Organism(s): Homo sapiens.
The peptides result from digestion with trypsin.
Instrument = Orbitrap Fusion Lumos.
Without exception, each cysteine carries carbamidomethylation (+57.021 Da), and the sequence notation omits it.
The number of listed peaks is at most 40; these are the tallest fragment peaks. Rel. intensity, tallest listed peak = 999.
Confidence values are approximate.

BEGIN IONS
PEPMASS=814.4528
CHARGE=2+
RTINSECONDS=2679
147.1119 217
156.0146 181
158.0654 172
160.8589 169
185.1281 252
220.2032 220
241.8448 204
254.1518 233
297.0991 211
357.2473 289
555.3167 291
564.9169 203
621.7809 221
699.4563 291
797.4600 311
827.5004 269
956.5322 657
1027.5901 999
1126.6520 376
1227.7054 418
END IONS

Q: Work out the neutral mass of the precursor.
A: That works out to 1626.891 Da: (m/z − 1.00728) × 2.

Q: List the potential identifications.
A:
#1 ALSETVAEQSVRPLK | firm, 99%

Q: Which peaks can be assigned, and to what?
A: {"147.1119": "y1", "185.1281": "b2", "254.1518": "b3-H2O", "357.2473": "y3", "555.3167": "y10-NH3 2+", "699.4563": "y6", "827.5004": "y7", "1027.5901": "y9", "1126.6520": "y10", "1227.7054": "y11"}

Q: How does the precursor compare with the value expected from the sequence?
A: Calculation gives m/z 814.4543, hence an error of -1.9 ppm.

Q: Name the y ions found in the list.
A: y1, y3, y6, y7, y9, y10 and y11.

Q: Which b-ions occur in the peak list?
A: b2.

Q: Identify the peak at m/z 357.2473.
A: Peak at m/z 357.2473, assigned y3: the last 3 residues (PLK), charge 1+.